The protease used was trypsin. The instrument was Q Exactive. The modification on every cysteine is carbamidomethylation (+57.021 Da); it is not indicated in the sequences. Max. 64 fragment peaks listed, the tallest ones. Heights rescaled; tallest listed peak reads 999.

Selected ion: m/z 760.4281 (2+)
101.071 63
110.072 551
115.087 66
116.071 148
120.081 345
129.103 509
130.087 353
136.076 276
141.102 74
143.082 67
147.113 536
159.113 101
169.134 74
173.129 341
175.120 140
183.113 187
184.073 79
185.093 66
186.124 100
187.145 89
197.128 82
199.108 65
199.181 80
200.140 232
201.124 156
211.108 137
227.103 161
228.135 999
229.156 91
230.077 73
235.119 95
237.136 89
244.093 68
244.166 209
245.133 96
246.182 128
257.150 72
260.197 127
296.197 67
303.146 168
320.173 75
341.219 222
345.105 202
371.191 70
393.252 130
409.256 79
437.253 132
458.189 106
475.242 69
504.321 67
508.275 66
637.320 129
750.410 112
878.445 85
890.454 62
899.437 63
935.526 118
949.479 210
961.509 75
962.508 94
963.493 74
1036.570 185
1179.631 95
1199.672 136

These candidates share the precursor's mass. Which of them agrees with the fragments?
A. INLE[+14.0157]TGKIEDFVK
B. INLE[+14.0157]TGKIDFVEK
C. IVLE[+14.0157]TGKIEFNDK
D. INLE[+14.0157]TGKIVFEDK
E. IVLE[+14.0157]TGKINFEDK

Choice A (INLE[+14.0157]TGKIEDFVK). Matched fragment ions of the b and y series: 11 for A, 8 for B, 1 for C, 8 for D and 1 for E.

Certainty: 0.90
Annotation:
immonium F	120.08
y1-H2O	129.10
y1-NH3	130.09
y1	147.11
a2	200.14
b2-NH3	211.11
b2	228.14
y2-NH3	229.16
y2	246.18
b3	341.22
int(NLE[+14.0157])	371.19
y3	393.25
y4	508.28
y5	637.32
y6	750.41
y8	935.53
y9	1036.57
y10	1179.63